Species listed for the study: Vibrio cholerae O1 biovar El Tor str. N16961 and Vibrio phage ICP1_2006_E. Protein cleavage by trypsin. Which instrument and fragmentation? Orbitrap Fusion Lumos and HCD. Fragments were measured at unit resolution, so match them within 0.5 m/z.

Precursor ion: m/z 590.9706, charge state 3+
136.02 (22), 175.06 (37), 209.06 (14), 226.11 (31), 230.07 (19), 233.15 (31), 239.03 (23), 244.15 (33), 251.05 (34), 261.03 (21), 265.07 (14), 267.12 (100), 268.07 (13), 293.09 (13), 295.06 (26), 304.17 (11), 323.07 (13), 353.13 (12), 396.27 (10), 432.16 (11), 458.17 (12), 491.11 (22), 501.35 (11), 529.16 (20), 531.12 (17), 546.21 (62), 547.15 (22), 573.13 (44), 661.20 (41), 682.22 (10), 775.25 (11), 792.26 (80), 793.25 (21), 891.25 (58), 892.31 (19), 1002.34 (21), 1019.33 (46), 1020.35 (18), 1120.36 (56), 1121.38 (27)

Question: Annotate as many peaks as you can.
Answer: 175.06: y1; 304.17: y2; 432.16: y3; 546.21: y4; 661.20: y5; 792.26: y6; 891.25: y7; 1019.33: y8; 1120.36: y9; 682.22: y11^2+; 295.06: b2; 529.16: y4-17; 775.25: y6-17; 1002.34: y8-17; 501.35: y8-18^2+; 267.12: a2; 547.15: y4 isotope; 793.25: y6 isotope; 892.31: y7 isotope; 1020.35: y8 isotope; 1121.38: y9 isotope

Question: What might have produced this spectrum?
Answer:
1) FFIDKTQVMDNKER (0.99)

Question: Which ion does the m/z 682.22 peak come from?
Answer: Peak at m/z 682.22, assigned y11^2+: the last 11 residues (DKTQVMDNKER), charge 2+.

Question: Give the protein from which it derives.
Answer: Uncharacterized protein ORF85 (ORF85, F1D1A7, Vibrio phage), residues 303 to 316.

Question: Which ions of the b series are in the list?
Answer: b2.